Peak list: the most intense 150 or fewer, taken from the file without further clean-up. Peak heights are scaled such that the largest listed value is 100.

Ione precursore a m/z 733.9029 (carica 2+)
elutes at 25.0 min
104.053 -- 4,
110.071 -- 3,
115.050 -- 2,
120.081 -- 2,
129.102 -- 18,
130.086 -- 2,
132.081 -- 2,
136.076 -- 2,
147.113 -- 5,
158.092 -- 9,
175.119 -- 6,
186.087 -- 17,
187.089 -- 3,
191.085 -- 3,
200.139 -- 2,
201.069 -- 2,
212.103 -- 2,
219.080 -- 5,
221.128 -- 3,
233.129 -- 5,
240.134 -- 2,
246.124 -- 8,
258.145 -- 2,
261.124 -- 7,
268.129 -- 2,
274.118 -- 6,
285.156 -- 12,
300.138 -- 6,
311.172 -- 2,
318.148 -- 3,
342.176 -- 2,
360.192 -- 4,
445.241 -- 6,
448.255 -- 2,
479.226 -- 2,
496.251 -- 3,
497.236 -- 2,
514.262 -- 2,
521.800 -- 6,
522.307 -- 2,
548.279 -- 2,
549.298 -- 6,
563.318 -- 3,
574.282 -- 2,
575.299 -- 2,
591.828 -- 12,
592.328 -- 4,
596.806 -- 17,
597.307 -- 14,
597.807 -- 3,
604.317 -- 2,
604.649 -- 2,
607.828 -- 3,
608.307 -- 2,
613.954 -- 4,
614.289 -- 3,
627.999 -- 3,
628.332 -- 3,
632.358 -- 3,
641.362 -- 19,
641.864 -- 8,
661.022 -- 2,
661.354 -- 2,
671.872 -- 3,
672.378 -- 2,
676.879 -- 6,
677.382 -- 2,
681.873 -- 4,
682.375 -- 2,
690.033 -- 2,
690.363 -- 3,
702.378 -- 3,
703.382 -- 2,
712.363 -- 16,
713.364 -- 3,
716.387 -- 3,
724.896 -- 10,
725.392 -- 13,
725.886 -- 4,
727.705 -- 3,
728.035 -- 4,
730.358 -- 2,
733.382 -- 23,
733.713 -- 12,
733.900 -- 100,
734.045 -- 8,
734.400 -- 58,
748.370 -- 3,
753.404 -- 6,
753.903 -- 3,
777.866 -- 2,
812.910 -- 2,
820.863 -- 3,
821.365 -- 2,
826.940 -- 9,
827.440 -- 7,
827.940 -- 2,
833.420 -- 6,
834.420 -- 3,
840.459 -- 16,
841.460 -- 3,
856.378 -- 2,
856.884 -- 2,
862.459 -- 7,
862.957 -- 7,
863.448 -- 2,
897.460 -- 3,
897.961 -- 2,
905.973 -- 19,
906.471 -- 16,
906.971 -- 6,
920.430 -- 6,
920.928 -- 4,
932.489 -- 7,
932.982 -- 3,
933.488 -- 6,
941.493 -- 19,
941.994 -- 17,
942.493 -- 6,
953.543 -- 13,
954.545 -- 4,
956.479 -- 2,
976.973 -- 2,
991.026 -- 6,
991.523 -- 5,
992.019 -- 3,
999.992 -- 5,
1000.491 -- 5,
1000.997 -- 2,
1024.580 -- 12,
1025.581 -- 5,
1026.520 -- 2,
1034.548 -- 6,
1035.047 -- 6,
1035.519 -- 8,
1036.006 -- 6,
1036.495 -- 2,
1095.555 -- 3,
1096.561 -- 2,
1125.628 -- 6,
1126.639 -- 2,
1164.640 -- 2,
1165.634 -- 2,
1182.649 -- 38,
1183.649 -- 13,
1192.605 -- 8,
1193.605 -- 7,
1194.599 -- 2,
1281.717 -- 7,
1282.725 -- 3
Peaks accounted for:
136.076,immonium Y
158.092,a2
175.119,y1
186.087,b2
187.089,b2 13C
240.134,int(VGT-18)
258.145,int(VGT)
268.129,b3-17
285.156,b3
342.176,b4
448.255,y4
496.251,b6-18
497.236,b6-17
514.262,b6
549.298,y5
563.318,y10^2+
591.828,y11^2+
592.328,y11^2+ 13C
632.358,y12-18^2+
641.362,y12^2+
641.864,y12^2+ 13C
676.879,y13^2+
677.382,y13^2+ 13C
712.363,y6
713.364,y6 13C
724.896,p-18^2+
725.392,p-17^2+
725.886,p-17^2+ 13C
733.900,p^2+
734.400,p^2+ 13C
840.459,y7
841.460,y7 13C
953.543,y8
954.545,y8 13C
1024.580,y9
1025.581,y9 13C
1125.628,y10
1126.639,y10 13C
1164.640,y11-18
1165.634,y11-18 13C
1182.649,y11
1183.649,y11 13C
1281.717,y12
1282.725,y12 13C
Leading candidate: NAVGTALKYTSSVR
Conf.: 0.99
Chemical formula: C63H107N19O21
Calculated mass: 1465.7889 Da
Mass error: +1.6 ppm
Matched intensity: 47%
Bonds covered: 11 of 13
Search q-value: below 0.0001
Organism: Akkermansia muciniphila
Precursor neutral mass: 1465.791 Da
Probable co-eluting peptide: SWPYVMKEPSNK [z=2] - y1 147.113, b2 274.118, y4 445.241, y5 574.282, y6 702.378, y7 833.420, y8 932.489, y9 1095.555, y10 1192.605

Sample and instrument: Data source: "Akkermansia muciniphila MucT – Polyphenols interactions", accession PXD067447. The material is from Akkermansia muciniphila ATCC BAA-835. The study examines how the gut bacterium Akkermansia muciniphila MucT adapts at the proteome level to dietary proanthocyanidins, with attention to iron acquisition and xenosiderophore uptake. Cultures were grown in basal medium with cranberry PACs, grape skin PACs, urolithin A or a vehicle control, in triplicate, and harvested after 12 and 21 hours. Cleavage enzyme: trypsin. Fragmentation was carried out by HCD, with Orbitrap Exploris 480 as the instrument.